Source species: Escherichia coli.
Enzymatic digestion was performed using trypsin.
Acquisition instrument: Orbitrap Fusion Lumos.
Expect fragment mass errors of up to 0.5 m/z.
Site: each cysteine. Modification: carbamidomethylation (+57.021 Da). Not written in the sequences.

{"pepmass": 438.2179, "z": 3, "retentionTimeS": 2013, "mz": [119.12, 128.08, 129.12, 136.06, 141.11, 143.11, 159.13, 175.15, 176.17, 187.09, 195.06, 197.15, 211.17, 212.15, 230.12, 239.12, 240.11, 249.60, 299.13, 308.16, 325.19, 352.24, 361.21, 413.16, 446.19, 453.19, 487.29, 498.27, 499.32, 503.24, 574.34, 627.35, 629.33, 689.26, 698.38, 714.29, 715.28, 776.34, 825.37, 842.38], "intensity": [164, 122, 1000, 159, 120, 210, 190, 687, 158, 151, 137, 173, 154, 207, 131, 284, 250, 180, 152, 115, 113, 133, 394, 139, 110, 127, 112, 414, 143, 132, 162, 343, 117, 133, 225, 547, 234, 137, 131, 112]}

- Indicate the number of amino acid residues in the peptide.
  10 amino acid residues.

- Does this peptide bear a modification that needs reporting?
  No, there is none to report.

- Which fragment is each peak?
    175.15 y1 +R
  361.21 y2 +W
  498.27 y3 +H
  249.60 y3(2+)
  627.35 y4 +E
  714.29 y5 +S
  842.38 y6 +Q
  129.12 b2(2+) +QQ
  825.37 y6-NH3
  352.24 b3-H2O
  453.19 b4-H2O
  239.12 b2-H2O or y5(3+)
  159.13 imm W
  499.32 y3 M+1
  715.28 y5 M+1

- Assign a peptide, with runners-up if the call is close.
  - QQITQSEHWR [0.99]